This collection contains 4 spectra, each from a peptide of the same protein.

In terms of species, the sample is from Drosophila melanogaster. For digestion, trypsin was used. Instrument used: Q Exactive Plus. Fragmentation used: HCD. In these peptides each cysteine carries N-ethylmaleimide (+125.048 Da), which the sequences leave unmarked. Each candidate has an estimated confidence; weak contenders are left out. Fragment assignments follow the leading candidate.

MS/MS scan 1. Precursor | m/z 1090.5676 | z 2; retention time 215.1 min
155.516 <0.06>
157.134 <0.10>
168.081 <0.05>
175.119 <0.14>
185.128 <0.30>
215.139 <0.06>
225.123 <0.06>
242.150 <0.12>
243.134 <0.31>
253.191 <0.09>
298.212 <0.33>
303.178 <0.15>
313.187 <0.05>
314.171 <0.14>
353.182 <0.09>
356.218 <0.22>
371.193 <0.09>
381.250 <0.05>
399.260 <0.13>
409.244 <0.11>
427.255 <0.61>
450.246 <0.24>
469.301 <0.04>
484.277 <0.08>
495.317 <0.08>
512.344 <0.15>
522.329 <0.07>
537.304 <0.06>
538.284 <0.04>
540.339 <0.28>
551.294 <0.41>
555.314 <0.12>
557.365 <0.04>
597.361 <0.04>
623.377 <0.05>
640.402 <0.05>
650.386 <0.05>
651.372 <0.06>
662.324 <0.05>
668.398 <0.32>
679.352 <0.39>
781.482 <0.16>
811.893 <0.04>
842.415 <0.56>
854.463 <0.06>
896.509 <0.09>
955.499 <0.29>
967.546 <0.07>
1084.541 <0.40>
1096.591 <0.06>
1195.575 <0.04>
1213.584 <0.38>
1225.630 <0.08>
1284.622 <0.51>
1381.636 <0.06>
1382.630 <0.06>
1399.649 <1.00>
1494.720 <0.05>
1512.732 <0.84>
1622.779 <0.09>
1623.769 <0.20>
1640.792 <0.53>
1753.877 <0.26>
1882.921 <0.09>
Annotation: y1 +R 175.119 | y2 +Q 303.178 | y3 +F 450.246 | y4 +T 551.294 | y5 +Q 679.352 | y6 +Y 842.415 | y7 +L 955.499 | y8 +E 1084.541 | y9 +E 1213.584 | y10 +A 1284.622 | y11 +D 1399.649 | y12 +L 1512.732 | y13 +Q 1640.792 | y14 +L 1753.877 | y15 +E 1882.921 | b2 +AL 185.128 | b3 +L 298.212 | b4 +E 427.255 | b5 +L 540.339 | b6 +Q 668.398 | b7 +L 781.482 | b8 +D 896.509 | b9 +A 967.546 | b10 +E 1096.591 | b11 +E 1225.630 | y5-NH3 662.324 | y9-H2O 1195.575 | y11-H2O 1381.636 | y11-NH3 1382.630 | y12-H2O 1494.720 | y13-H2O 1622.779 | y13-NH3 1623.769 | y13-H2O 2+ 811.893 | b4-H2O 409.244 | b5-H2O 522.329 | b6-H2O 650.386 | b6-NH3 651.372 | a2 157.134 | a4 399.260 | a5 512.344 | a6 640.402 | internal LE-CO 215.139 | internal LE-H2O 225.123 | internal LQ 242.150 | internal LE 243.134 | internal ELQ-H2O 353.182 | internal LLE 356.218 | internal ELQ 371.193 | internal LLEL 469.301 | internal LELQ 484.277
Sequence: ALLELQLDAEELYQTFQR - 99%

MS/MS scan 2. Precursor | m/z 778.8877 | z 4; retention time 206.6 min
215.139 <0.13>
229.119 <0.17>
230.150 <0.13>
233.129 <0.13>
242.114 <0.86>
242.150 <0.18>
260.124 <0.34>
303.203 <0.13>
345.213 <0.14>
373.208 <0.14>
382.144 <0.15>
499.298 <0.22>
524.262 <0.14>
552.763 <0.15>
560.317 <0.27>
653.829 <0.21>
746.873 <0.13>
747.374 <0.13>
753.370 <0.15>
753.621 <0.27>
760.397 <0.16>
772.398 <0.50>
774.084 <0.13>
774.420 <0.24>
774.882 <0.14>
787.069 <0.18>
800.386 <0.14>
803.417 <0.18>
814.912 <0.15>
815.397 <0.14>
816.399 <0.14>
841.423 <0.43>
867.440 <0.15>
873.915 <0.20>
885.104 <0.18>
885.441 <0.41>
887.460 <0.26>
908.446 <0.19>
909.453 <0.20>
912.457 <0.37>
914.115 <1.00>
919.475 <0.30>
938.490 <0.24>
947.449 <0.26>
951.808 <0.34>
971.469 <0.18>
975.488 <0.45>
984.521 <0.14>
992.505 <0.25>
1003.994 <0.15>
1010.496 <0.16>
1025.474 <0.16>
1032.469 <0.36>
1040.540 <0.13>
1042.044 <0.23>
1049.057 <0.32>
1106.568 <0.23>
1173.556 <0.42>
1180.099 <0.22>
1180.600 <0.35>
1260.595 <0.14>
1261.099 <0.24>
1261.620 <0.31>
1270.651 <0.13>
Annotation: y4 560.317 | y6 +PD 772.398 | y7 +H 909.453 | y8 +T 1010.496 | y10 +FI 1270.651 | y16 2+ 992.505 | y17 2+ +V 1042.044 | y18 2+ +E 1106.568 | y19 2+ +F 1180.099 | y19 3+ 787.069 | y20 3+ +Y 841.423 | y21 3+ +M 885.104 | y22 3+ +S 914.115 | y23 3+ +I 951.808 | y24 3+ +A 975.488 | b3 +STA 260.124 | b4 +I 373.208 | y15-NH3 2+ 919.475 | b3-H2O 242.114 | a4 345.213 | internal IT 215.139 | internal EV 229.119 | internal SMY 382.144 | y21 3+ M+1 885.441 | y19 2+ M+1 1180.600
Sequence: STAISMYFEVEEKDLVFITHPDQREK - 99%

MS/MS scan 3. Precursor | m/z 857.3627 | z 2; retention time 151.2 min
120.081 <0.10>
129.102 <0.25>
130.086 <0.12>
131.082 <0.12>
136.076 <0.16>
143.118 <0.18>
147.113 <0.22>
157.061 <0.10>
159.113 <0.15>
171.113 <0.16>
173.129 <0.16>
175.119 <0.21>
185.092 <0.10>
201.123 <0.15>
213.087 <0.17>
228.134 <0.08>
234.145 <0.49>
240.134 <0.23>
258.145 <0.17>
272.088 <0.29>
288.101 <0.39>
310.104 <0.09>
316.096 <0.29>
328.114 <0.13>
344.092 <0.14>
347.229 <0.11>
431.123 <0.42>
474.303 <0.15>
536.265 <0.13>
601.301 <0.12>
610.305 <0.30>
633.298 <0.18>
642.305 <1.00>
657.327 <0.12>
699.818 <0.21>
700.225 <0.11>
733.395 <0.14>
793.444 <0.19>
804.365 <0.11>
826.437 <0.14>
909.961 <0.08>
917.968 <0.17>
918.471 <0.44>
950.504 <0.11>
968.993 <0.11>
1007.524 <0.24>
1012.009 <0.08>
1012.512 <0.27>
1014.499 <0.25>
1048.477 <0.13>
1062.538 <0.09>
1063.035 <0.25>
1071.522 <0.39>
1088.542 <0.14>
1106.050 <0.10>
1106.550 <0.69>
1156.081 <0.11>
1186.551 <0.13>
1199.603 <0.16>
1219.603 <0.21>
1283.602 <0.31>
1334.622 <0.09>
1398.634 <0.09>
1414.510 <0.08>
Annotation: y1 +K 147.113 | y2 +S 234.145 | y3 +I 347.229 | y5 +M[+15.9949]Y 657.327 | y6 +M[+15.9949] 804.365 | y8 +PL 1014.499 | y9 +G 1071.522 | y9 2+ 536.265 | y10 +D 1186.551 | y11 +P 1283.602 | y11 2+ 642.305 | y12 +D 1398.634 | y12 2+ 699.818 | b2 +SC 316.096 | b3 +D 431.123 | b6 +PDG 700.225 | y1-H2O 129.102 | y1-NH3 130.086 | y8-CH4SO 950.504 | y9-CH4SO 1007.524 | y11-CH4SO 1219.603 | y11-CH4SO 2+ 610.305 | y11-H2O 2+ 633.298 | y12-CH4SO 1334.622 | a2 288.101 | internal IS-CO 173.129 | internal DP-CO 185.092 | internal IS 201.123 | internal DP 213.087 | internal DPD 328.114 | internal CD 344.092 | immonium Y 136.076
Sequence: SCDPDGPLM[+15.9949]M[+15.9949]YISK - 99%

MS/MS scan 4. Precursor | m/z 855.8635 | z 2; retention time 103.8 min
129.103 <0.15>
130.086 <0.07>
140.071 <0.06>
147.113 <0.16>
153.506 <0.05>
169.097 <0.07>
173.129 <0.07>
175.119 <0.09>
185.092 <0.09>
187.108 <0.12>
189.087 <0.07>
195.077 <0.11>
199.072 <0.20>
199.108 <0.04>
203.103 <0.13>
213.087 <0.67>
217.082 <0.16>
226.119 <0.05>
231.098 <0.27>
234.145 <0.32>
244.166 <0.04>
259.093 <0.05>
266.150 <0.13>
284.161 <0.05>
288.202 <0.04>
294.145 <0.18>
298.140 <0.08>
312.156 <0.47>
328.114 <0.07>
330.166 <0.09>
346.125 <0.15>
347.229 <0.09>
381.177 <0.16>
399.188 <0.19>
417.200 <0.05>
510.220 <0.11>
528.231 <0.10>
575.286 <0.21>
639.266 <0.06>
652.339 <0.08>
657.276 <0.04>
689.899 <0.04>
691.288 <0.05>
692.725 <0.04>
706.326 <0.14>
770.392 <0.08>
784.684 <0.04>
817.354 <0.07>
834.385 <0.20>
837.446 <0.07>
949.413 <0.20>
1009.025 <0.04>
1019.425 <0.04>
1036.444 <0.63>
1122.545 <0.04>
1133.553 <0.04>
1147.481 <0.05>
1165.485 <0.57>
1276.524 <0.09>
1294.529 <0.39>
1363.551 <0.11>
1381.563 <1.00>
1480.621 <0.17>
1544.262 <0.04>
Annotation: y1 +K 147.113 | y2 +S 234.145 | y3 +L 347.229 | y4 +C 575.286 | y5 +M 706.326 | y6 +Q 834.385 | y7 +D 949.413 | y8 +S 1036.444 | y9 +E 1165.485 | y10 +E 1294.529 | y11 +S 1381.563 | y11 2+ 691.288 | y12 +V 1480.621 | b2 +ET 231.098 | b3 +V 330.166 | b4 +S 417.200 | y1-H2O 129.103 | y1-NH3 130.086 | y6-NH3 817.354 | y8-NH3 1019.425 | y9-H2O 1147.481 | y10-H2O 1276.524 | y11-H2O 1363.551 | b2-H2O 213.087 | b3-H2O 312.156 | b4-H2O 399.188 | b5-H2O 528.231 | b6-H2O 657.276 | a2 203.103 | internal VS-H2O 169.097 | internal VS 187.108 | internal SE-CO 189.087 | internal SE-H2O 199.072 | internal SE 217.082 | internal EE 259.093 | internal SEE-H2O 328.114 | internal SEE 346.125
Sequence: ETVSEESDQMCLSK - 99%

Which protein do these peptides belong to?
Eukaryotic translation elongation factor 2 (eEF2, P13060).

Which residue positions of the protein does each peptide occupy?
STAISMYFEVEEKDLVFITHPDQREK (72-97), ALLELQLDAEELYQTFQR (167-184), SCDPDGPLMMYISK (373-386), ETVSEESDQMCLSK (567-580).

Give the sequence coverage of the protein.
In residues: 72 of 844, or 9%.